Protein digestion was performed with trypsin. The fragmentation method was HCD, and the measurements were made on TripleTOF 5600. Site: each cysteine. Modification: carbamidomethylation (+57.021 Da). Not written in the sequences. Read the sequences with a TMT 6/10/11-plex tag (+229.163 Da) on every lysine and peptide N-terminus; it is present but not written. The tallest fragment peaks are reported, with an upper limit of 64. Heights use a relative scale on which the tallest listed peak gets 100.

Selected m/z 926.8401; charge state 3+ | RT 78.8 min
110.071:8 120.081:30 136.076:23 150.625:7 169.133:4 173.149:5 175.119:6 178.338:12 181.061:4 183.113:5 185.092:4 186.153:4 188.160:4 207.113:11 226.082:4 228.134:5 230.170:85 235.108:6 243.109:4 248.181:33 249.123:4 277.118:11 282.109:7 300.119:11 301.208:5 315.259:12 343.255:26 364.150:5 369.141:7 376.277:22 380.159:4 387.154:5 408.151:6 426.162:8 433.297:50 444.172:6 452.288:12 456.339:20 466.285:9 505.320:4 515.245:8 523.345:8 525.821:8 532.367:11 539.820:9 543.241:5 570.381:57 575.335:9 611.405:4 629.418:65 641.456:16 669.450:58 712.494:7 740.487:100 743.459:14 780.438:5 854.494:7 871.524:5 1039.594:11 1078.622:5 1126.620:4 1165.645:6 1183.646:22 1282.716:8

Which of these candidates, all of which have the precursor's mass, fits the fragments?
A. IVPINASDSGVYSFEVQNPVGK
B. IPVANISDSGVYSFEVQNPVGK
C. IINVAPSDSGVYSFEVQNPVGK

C. Matching b and y ions: 11 for A, 11 for B and 15 for C.

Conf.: 0.99
Ions assigned:
ion	m/z
imm(F)	120.081
imm(Y)	136.076
internal PS	185.092
internal SF-CO	207.113
internal IN	228.134
tag ion	230.170
internal SF	235.108
internal QN	243.109
internal FE-CO	249.123
internal FE	277.118
internal PSD-H2O	282.109
internal PSD	300.119
a1	315.259
b1	343.255
internal SFE	364.150
y1	376.277
internal PSDS	387.154
y2	433.297
internal PSDSG	444.172
b2	456.339
y3	532.367
internal PSDSGV	543.241
b3	570.381
y4-H2O	611.405
y4	629.418
a4	641.456
b4	669.450
a5	712.494
b5	740.487
y5	743.459
y6-NH3	854.494
y6	871.524
b8	1039.594
b9	1126.620
b10-H2O	1165.645
b10	1183.646
b11	1282.716